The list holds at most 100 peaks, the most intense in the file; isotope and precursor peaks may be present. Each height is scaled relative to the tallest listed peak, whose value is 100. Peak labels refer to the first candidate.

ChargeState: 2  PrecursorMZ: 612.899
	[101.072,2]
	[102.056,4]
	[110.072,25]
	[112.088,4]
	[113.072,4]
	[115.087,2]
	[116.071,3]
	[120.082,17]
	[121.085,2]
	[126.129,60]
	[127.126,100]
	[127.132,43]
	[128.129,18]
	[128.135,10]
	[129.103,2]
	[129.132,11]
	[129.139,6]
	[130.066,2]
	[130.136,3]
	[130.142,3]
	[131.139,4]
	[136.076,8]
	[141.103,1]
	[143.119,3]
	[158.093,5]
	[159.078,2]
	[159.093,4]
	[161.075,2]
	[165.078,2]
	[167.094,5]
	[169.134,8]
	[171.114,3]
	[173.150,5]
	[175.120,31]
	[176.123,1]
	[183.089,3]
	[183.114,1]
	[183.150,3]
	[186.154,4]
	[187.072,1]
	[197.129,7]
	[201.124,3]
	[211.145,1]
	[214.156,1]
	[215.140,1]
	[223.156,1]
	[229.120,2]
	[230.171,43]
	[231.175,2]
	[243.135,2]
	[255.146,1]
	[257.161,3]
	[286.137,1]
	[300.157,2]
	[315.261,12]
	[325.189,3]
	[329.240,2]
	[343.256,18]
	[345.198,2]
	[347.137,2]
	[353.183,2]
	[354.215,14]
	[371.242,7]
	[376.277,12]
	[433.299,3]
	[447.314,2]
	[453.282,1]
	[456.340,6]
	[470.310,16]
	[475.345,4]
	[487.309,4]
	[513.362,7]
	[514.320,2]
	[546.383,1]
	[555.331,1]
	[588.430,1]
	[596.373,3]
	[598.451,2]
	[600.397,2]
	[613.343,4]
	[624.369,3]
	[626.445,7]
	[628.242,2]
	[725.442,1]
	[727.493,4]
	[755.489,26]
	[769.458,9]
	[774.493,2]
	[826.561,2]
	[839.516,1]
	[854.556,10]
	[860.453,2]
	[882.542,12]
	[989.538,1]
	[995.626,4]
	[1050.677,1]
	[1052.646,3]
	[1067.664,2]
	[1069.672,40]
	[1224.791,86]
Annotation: 102.056 is Imm-E, 112.088 is Imm-R-NH3, 126.129 is reporter, 127.126 is reporter, 127.132 is reporter, 128.129 is reporter, 128.135 is reporter, 129.132 is reporter, 129.139 is reporter, 130.136 is reporter, 130.142 is reporter, 131.139 is reporter, 158.093 is y1-NH3, 175.120 is y1, 176.123 is y1 iso1, 230.171 is whole tag, 231.175 is whole tag iso1, 257.161 is y2-NH3, 300.157 is int. GLE, 315.261 is a1, 343.256 is b1, 354.215 is y3-NH3, 371.242 is y3, 453.282 is y4-NH3, 456.340 is b2, 470.310 is y4, 513.362 is b3, 598.451 is a4, 626.445 is b4, 727.493 is a5, 755.489 is b5, 769.458 is y7, 826.561 is a6, 854.556 is b6, 882.542 is y8, 1050.677 is b8, 1224.791 is precursor
Peptide matches:
1. [TMT6plex]-LLGLEVPVR 99%
PTMs: a TMT 6/10/11-plex tag on the N-terminus
Elemental formula: C54[13C]4H102N13[15N]O14
Monoisotopic mass: 1223.7804 Da
Intensity explained: 71%
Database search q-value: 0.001
Taxon: Cupriavidus necator
Neutral mass: 1223.783 Da
Stretches of unproven order: P7-V8

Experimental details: The sample originates from Cupriavidus necator H16. Experimental condition: strain: H16; material: cells. Proteins were proteolysed with trypsin. Data acquired on Q Exactive. Peaks come from MaxQuant's processed lists, in which most multiply charged fragments are given as 1+.